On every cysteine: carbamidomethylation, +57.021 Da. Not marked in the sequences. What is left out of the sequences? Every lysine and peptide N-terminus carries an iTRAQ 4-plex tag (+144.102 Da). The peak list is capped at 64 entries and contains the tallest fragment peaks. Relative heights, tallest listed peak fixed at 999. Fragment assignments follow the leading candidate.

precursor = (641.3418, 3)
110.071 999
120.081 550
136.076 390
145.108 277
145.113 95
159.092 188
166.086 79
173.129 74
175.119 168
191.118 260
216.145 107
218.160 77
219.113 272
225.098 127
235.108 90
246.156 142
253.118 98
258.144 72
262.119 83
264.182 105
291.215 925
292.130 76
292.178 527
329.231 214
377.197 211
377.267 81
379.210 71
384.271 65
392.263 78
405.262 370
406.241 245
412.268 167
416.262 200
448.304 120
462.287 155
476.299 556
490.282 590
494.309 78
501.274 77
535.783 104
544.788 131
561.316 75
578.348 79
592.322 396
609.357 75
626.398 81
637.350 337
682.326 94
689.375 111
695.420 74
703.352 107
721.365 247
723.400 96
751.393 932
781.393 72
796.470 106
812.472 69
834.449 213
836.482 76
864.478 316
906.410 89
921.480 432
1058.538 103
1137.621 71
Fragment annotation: 110.071 Imm-H; 751.393 b5+; 291.215 y1+; 490.282 b3+; 120.081 Imm-F; 921.480 y6+; 592.322 y3+; 637.350 b4+; 864.478 b6+; 145.108 whole tag; 721.365 y4+; 406.241 y2+; 834.449 y5+; 377.197 b2+; 159.092 Imm-W; 462.287 a3+; 246.156 b1+; 544.788 b8++; 225.098 HS internal; 703.352 y4-H2O+; 535.783 b8-H2O++; 1058.538 y7+; 723.400 a5+; 262.119 FN internal; 218.160 a1+; 501.274 b7++; 836.482 a6+; 609.357 a4+
Possible peptides:
1. TMLFNIHSLEWDK, probability 99%
Formula: C83[13C]6H136N20[15N]2O23S; Calculated mass: 1921.0011 Da; Error: +1.3 ppm; Share of listed intensity explained: 61%; Bond coverage: 12 of 12; Order not fixed by the main ion series: none

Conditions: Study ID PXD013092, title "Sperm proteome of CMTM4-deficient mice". Organism(s): Mus musculus. Sample conditions: material: sperm; itraq mix: Cmtm4 knockout and wild type. Protein digestion was performed with trypsin. MS instrument: Q Exactive.